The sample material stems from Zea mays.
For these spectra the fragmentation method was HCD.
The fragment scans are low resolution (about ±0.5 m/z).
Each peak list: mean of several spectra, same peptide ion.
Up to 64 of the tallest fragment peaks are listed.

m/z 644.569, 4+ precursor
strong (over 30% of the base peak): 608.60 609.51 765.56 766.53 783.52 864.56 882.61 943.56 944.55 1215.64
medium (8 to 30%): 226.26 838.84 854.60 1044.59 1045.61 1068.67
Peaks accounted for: y7 = 943.56, y8 = 1044.59, y10 = 1215.64, y10(2+) = 608.60, b2 = 226.26, b9 = 882.61, b10 = 1068.67, b9-H2O = 864.56, a9 = 854.60, b8-H2O or y6-H2O = 765.56, y6 or b8 = 783.52, y13-H2O(2+) or y13-NH3(2+) = 838.84, y7 iso1 = 944.55, y8 iso1 = 1045.61
Call: KPQVGVSSVWYEGNTC[Carbamidomethyl]NMHLLR (confidence 0.90)
PTMs: carbamidomethylation on C16 | Formula: C112H175N33O33S2 | Calculated mass: 2574.2471 Da | Bonds covered: 6 of 21 | Stretches of unproven order: K1-P2, Q3-V9, Y11-E12, G13-N14, C16-R22